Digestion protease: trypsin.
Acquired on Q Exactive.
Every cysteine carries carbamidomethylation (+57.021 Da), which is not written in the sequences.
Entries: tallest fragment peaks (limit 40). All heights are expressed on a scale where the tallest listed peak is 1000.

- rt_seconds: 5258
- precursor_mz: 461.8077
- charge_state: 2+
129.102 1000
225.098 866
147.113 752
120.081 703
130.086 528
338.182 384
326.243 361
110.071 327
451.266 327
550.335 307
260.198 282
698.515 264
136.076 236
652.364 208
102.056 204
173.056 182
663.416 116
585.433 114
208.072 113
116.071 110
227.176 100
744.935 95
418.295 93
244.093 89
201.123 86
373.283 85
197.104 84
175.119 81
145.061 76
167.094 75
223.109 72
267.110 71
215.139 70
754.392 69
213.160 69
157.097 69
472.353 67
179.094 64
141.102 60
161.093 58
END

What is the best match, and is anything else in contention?
SHLLVLLK (99%)

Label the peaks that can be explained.
ion	m/z
immonium H	110.07
y1-H2O	129.10
y1-NH3	130.09
y1	147.11
a2	197.10
int(LV)	213.16
b2	225.10
int(LL)	227.18
y2	260.20
int(LLV)	326.24
b3	338.18
y3	373.28
y7++	418.30
b4	451.27
y4	472.35
b5	550.34
y5	585.43
b6	663.42
y6	698.52

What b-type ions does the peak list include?
b2, b3, b4, b5 and b6.

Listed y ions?
y1, y2, y3, y4, y5, y6 and y7.